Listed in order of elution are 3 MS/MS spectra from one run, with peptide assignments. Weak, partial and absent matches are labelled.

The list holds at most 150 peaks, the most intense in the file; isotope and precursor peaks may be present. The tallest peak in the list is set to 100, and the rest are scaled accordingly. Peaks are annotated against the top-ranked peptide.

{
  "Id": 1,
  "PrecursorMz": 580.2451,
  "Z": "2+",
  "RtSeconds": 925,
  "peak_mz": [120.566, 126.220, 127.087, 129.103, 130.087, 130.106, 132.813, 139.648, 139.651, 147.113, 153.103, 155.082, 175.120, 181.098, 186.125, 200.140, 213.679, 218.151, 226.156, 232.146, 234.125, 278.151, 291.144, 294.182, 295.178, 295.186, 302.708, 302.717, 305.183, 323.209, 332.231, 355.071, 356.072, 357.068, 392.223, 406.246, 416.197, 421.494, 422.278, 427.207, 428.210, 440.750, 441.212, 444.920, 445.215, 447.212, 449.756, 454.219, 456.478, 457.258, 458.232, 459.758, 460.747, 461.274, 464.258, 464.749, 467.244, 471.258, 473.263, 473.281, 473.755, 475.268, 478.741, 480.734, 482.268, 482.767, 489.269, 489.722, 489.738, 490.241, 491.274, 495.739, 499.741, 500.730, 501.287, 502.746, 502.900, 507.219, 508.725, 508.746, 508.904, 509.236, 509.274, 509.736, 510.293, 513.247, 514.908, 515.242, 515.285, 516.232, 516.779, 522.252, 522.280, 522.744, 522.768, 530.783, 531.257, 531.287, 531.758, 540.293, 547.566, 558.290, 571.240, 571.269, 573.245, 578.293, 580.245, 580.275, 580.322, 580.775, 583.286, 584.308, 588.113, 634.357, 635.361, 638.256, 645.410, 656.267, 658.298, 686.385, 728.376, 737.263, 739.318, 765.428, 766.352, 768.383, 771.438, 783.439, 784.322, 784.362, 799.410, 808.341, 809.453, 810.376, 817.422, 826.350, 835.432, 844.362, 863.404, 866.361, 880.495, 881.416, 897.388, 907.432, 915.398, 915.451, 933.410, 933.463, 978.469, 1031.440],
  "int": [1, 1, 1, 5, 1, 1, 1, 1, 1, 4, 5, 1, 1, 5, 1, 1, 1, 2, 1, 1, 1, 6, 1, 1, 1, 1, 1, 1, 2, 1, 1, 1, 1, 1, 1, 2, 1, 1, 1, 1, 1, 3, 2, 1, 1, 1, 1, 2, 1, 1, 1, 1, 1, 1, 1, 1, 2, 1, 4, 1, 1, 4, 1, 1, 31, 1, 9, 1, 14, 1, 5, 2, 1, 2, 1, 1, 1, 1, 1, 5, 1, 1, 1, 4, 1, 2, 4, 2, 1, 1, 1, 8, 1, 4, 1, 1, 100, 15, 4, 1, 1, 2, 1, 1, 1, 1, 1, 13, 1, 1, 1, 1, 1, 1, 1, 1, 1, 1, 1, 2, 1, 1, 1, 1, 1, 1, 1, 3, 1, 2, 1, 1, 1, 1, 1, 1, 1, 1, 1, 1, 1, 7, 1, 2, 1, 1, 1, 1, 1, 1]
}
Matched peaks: precursor-H3PO4++ at 531.257; y9++ at 489.738; y5 at 489.269; y8 at 881.416; b3-H3PO4 at 278.151; y1-H2O at 129.103; b2-H3PO4 at 181.098; precursor-H3PO4++ iso1 at 531.758; y1 at 147.113; y9-H3PO4++ at 440.750; y8-H3PO4 at 783.439; y7 at 784.362; y3 at 305.183; y8++ at 441.212; y2 at 218.151; y6-H3PO4 at 558.290; y7-H3PO4 at 686.385; b4-H3PO4 at 406.246; y6 at 656.267; y1-NH3 at 130.087; b5-H3PO4 at 573.245; y9 at 978.469; precursor-H2O++ at 571.240; y8-H2O at 863.404; y9-H2O++ at 480.734; b9-H3PO4 at 915.398; int. PK at 226.156; y5-H2O at 471.258; precursor++ at 580.245; y9++ iso1 at 490.241; int. PPK at 323.209; y2-H2O at 200.140; y6-H2O at 638.256; b8-H3PO4 at 844.362; y7-H2O at 766.352; y8-H3PO4++ at 392.223; y1-H2O iso1 at 130.106; y9-H3PO4 at 880.495
Peptide: T[Phospho]PPKS[Phospho]PSSAK
Match probability: 99%
Could also be: none found
Theoretical neutral mass: 1158.4723 Da
Bonds covered: 8 of 9

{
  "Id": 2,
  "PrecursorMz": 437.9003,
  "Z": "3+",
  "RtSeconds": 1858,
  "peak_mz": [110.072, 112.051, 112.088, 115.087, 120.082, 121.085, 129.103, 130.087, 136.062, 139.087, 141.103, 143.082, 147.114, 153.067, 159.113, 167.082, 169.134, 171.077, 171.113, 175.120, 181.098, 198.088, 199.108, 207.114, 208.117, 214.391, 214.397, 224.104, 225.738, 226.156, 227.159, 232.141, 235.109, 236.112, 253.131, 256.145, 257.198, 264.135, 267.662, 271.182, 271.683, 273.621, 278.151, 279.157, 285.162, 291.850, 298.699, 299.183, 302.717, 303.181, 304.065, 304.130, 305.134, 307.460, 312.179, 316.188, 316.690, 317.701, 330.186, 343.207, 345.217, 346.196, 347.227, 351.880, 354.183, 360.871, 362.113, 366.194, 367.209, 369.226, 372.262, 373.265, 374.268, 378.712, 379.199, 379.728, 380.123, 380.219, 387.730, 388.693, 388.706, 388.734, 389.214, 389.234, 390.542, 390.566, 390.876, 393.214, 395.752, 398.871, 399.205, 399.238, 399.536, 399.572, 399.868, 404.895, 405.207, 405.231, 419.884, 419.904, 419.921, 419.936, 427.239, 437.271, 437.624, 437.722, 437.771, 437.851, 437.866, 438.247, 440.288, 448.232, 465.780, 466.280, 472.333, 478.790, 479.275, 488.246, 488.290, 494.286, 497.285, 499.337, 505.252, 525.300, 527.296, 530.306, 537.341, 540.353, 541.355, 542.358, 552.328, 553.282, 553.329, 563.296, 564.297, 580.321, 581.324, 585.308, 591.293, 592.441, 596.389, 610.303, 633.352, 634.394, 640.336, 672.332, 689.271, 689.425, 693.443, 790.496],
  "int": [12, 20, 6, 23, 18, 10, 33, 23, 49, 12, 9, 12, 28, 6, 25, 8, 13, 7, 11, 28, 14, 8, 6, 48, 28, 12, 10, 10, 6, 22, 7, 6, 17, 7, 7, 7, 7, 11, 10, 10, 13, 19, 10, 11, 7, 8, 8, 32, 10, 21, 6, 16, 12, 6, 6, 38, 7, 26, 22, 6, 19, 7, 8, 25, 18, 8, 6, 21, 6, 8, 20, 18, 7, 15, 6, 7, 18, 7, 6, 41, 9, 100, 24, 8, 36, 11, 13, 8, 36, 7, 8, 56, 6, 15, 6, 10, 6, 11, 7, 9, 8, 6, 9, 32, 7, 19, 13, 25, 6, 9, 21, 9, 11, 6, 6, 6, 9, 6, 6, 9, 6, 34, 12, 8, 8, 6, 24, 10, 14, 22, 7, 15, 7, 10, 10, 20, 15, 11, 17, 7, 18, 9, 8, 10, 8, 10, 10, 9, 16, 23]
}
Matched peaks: y10+++ at 390.542; y7++ at 395.752; y4 at 499.337; y1 at 175.120; y7 at 790.496; a2 at 115.087; y5 at 596.389; y6 at 693.443; y10+++ iso1 at 390.876; b2 at 143.082; y10++ at 585.308; y6++ at 347.227; y5++ at 298.699; immonium R-NH3 at 112.088
Peptide: AAPTT[Phospho]PPPPVKR
Match probability: 60%
Could also be: AAPT[Phospho]TPPPPVKR (confidence 30%)
Positional isomers that this scan does not fully resolve.

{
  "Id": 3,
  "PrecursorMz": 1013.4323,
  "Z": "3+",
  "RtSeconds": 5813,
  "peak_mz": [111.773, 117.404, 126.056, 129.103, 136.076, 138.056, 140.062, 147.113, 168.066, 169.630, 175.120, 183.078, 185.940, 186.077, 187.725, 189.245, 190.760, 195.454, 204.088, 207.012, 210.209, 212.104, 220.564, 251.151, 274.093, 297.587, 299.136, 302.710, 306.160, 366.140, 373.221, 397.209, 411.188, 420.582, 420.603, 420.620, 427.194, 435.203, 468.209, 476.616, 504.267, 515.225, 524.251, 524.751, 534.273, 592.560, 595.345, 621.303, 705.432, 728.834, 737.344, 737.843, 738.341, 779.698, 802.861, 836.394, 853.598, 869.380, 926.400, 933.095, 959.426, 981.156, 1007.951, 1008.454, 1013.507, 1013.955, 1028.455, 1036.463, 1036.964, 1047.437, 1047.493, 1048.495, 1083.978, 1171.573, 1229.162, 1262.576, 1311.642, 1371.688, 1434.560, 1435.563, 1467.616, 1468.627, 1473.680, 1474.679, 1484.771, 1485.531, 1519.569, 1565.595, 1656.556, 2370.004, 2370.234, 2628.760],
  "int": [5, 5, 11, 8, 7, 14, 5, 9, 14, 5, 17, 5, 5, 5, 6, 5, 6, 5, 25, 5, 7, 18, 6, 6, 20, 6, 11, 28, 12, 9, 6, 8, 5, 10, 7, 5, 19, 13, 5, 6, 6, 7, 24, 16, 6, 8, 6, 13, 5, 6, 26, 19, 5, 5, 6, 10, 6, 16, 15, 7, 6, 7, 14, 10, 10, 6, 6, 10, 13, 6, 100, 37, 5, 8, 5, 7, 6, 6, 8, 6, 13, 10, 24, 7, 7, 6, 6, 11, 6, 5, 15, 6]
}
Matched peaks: y9 at 1047.493; y9 iso1 at 1048.495; y13++ at 737.344; y13 at 1473.680; y9++ at 524.251; int. PNSQ at 427.194; y13++ iso1 at 737.843; int. PN at 212.104; y1 at 175.120; y9++ iso1 at 524.751; b8-H3PO4 at 869.380; b9-H3PO4 at 926.400; y18++ at 1007.951; y3 at 435.203; y19++ iso1 at 1036.964; b14-H3PO4 at 1467.616; y5 at 621.303; y2 at 306.160; b14 at 1565.595; int. PNS at 299.136; y18++ iso1 at 1008.454; y7 at 836.394; y19++ at 1036.463; b14-H3PO4 iso1 at 1468.627; b13 at 1434.560; b5-H3PO4 at 515.225; y11 at 1262.576; y13 iso1 at 1474.679; y4 at 534.273; y14++ at 802.861; y17++ at 959.426; y13-NH3++ at 728.834; b13 iso1 at 1435.563; y13++ iso2 at 738.341; int. PPTD at 411.188
Peptide: TGTWS[Phospho]PEQGPPTDMPNSQPNSQSVEMR
Match probability: 80%
Could also be: TGT[Phospho]WSPEQGPPTDMPNSQPNSQSVEMR (confidence 10%); T[Phospho]GTWSPEQGPPTDMPNSQPNSQSVEMR (confidence 10%)
Positional isomers that this scan does not fully resolve.

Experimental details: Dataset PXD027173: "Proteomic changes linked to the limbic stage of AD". Source organism: Homo sapiens. Recorded for this sample: material: brain tissue, perirhinal cortex; clinical group: Alzheimer's disease (Braak stage III-IV); extract: Fe(III)-IMAC phosphopeptide enrichment. For digestion, trypsin was used. Which instrument and fragmentation? Q Exactive HF and HCD.